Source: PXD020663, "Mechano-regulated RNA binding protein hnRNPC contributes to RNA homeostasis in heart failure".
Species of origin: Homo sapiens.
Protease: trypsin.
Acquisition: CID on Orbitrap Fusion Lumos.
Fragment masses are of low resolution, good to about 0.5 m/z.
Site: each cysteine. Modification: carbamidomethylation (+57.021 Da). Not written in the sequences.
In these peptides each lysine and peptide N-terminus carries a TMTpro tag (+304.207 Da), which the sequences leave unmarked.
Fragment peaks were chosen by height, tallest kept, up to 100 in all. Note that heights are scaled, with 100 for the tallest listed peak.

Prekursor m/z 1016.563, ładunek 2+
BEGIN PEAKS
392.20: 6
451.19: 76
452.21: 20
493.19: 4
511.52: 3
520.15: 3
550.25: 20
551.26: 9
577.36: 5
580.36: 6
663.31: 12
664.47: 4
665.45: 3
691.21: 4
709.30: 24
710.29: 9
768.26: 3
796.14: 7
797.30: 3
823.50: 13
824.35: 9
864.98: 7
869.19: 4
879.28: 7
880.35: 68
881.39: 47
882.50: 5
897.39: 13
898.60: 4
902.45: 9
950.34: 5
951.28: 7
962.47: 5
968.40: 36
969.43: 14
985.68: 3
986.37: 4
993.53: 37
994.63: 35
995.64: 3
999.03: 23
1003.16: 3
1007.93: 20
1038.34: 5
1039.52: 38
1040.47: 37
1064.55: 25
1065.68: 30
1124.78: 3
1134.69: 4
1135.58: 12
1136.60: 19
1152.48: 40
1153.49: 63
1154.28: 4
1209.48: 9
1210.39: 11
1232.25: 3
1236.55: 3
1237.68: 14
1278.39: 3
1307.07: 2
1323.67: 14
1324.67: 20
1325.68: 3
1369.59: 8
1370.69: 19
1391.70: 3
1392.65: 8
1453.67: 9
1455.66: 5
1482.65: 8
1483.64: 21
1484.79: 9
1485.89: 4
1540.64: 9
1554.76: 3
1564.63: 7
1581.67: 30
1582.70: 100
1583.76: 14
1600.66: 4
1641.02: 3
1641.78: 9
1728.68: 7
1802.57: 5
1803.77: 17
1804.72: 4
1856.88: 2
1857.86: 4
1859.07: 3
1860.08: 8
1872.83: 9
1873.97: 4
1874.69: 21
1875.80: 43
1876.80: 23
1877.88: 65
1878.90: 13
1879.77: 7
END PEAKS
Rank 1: STSESTAALGCLVK
ID confidence: 99%
Mods: only the fixed ones; Elemental formula: C74[13C]14H152N18[15N]4O29S; Bonds covered: 13 of 13
Peak assignments: 451.19 (y1), 880.35 (y5), 881.39 (y5 13C), 1152.48 (b9), 1039.52 (b8), 993.53 (y6), 968.40 (b7), 1581.67 (b13), 1064.55 (y7), 709.30 (b4), 452.21 (y1 13C), 550.25 (y2), 969.43 (b7 13C), 1323.67 (y10), 823.50 (y4), 897.39 (b6), 663.31 (y3), 1135.58 (y8), 710.29 (b4 13C), 1209.48 (b10), 551.26 (y2 13C), 1369.59 (b11), 1482.65 (b12), 879.28 (b6-H2O), 392.20 (b1), 580.36 (b3), 950.34 (b7-H2O), 493.19 (b2), 691.21 (b4-H2O), 664.47 (y3 13C), 1236.55 (y9), 768.26 (a5)